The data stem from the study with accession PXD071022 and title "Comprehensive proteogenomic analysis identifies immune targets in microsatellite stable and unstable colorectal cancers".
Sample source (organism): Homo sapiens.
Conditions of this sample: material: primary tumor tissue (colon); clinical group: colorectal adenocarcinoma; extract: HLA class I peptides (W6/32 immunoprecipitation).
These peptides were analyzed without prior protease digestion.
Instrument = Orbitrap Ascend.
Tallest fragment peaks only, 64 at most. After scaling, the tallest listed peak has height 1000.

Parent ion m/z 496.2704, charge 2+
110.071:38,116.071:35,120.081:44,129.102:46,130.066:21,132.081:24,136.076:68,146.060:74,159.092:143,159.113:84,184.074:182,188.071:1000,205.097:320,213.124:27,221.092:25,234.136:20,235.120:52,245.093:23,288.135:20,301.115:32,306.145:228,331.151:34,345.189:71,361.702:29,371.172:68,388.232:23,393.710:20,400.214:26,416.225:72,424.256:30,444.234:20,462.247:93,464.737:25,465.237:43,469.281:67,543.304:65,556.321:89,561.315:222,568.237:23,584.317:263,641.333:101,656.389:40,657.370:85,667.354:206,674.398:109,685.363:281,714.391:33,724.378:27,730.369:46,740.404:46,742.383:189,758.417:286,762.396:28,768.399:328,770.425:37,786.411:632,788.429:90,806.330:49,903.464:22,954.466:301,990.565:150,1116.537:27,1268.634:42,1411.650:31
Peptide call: HPNIVINNA (90%)
Calculated mass: 990.5247 Da
Error: +1.6 ppm
Explained intensity: 13%
Backbone bonds with an ion: 4 of 8
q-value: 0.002
From protein: 2,4-dienoyl-CoA reductase [(3E)-enoyl-CoA-producing], mitochondrial (DECR1, Q16698)
Location: 137-145
Protein's organism: Homo sapiens
Measured neutral mass: 990.526 Da
Peak assignments: immonium H = 110.07, b2 = 235.12, y3-NH3 = 301.12, b3-H2O = 331.15, b4-H2O = 444.23, b4 = 462.25, b5-H2O = 543.30, b5 = 561.32, b6-H2O = 656.39, b6-NH3 = 657.37, b6 = 674.40, y7-NH3 = 740.40, b7-H2O = 770.43
Probable second peptide in the scan: STRAPATTW [z=2] - y1 = 205.10, y2 = 306.15, b3 = 345.19, b4 = 416.23, b6 = 584.32, b7 = 685.36, b8 = 786.41, y8 = 903.46